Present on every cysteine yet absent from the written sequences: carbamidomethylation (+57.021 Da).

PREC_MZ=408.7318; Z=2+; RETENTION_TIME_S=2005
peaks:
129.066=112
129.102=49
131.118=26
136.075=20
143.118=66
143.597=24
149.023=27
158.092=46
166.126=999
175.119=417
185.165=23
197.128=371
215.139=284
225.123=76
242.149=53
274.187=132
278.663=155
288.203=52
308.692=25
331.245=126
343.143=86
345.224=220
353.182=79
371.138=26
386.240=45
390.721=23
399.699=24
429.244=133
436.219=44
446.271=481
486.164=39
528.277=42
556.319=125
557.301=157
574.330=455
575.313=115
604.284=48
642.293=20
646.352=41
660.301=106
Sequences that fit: none found
Measured neutral mass: 815.449 Da

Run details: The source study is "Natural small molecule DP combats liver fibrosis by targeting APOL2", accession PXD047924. Material from Homo sapiens was analysed. Experimental condition: strain: LX-2; material: hepatic stellate cells (live-cell labeling); comparison: 10 µM DP-PT probe versus no-probe control. Cleavage enzyme: trypsin. The mass spectrometer used was Q Exactive, with HCD as the fragmentation method.